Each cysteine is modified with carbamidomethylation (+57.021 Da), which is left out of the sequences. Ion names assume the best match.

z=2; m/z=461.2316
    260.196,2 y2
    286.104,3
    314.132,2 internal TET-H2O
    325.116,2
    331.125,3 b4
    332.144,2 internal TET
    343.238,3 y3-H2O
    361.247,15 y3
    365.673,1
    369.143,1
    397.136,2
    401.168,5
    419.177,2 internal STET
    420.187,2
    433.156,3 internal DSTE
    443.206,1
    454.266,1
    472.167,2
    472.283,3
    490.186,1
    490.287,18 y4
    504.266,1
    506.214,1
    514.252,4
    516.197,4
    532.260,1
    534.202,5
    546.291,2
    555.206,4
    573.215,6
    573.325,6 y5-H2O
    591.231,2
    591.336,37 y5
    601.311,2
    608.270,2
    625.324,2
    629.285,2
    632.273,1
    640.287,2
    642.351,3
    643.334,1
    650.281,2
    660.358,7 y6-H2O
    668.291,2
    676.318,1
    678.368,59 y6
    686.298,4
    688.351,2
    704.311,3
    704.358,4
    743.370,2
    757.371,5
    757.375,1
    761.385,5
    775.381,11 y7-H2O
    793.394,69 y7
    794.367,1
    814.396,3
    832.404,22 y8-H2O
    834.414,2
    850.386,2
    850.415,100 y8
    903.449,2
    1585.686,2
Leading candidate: AGDSTETLK
Match confidence: very high, 99%
Modifications: none
Monoisotopic mass: 920.4451 Da
Mass error: +3.9 ppm
Matched intensity: 76%
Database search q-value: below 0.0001
Protein: Uncharacterized protein (EDS130_LOCUS35229, A0A815YZV0)
Order not shown by the fragments: L8-K9

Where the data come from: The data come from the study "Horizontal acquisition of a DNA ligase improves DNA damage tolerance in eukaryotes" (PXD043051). The sample was prepared from Adineta vaga. Experimental condition: material: whole animal soluble protein extract. The enzyme used for digestion was trypsin. Spectra from timsTOF Pro.